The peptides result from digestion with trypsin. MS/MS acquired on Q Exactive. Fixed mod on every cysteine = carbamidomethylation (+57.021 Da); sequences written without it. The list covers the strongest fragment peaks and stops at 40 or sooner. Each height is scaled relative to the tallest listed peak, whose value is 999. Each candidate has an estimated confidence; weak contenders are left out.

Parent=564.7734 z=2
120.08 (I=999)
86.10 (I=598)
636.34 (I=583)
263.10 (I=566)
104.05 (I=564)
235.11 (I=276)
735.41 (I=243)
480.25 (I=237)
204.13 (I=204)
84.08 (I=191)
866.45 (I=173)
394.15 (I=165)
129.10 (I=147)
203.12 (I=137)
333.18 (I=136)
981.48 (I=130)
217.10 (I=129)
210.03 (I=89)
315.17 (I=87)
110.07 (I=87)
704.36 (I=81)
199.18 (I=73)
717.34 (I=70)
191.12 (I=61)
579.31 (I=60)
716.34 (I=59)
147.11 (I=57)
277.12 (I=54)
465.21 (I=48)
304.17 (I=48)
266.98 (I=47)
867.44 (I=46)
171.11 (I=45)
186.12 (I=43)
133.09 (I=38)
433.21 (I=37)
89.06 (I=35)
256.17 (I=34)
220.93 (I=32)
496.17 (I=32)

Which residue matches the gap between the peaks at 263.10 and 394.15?
A difference of 131.05 is observed; it matches methionine (M), residue mass 131.04.

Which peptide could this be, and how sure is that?
FDMVGVFEGK (very high, 99%)

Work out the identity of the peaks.
84.08 → imm(K-NH3)
104.05 → imm(M)
120.08 → imm(F)
129.10 → y(1)-H2O
147.11 → y(1)
186.12 → y(2)-H2O
204.13 → y(2)
235.11 → a(2)
256.17 → int(VGV)
263.10 → b(2)
277.12 → int(FE)
304.17 → int(GVF)
315.17 → y(3)-H2O
333.18 → y(3)
394.15 → b(3)
433.21 → int(GVFE)
480.25 → y(4)
579.31 → y(5)
636.34 → y(6)
735.41 → y(7)
866.45 → y(8)
981.48 → y(9)

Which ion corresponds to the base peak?
The identity of the m/z 120.08 peak is imm(F): the immonium ion of phenylalanine.

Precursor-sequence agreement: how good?
The error is +0.1 ppm relative to the theoretical m/z of 564.7733.

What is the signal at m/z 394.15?
Ion b(3) is the peak at m/z 394.15: the first 3 residues (FDM), charge 1+.